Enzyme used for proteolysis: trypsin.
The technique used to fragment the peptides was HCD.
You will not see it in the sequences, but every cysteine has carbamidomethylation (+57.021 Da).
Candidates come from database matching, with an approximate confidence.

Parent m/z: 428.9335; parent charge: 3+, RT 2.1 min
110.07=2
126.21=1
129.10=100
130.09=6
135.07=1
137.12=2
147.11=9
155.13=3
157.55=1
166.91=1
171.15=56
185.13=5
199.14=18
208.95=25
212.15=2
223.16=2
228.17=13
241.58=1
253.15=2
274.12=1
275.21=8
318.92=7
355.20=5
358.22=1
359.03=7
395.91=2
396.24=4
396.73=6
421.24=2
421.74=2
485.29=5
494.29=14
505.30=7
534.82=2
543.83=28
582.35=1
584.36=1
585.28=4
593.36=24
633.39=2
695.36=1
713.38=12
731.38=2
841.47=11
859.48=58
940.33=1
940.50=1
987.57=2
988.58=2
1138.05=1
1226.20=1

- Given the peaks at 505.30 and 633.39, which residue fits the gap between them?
  With a residue mass of 128.09, lysine (K) matches the gap of 128.09.

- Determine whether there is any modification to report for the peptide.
  No reportable modification.

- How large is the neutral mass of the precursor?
  The calculation (m/z − 1.00728) × 3 returns 1283.779 Da.

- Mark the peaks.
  [(129.10, "y1-H2O"), (130.09, "y1-NH3"), (147.11, "y1"), (171.15, "a2"), (199.14, "b2"), (228.17, "internal VK"), (253.15, "y4++"), (275.21, "y2"), (355.20, "internal KPE"), (395.91, "y10+++"), (421.24, "y7-H2O++"), (421.74, "y7-H2O++ isotope"), (485.29, "y8-H2O++"), (494.29, "y8++"), (505.30, "y4"), (534.82, "y9-H2O++"), (543.83, "y9++"), (584.36, "y10-H2O++"), (585.28, "internal PEKTE"), (593.36, "y10++"), (633.39, "y5"), (713.38, "internal PEKTEK"), (841.47, "y7-H2O"), (859.48, "y7"), (987.57, "y8"), (988.58, "y8 isotope")]

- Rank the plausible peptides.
  VVVKPEKTEKK, probability 0.99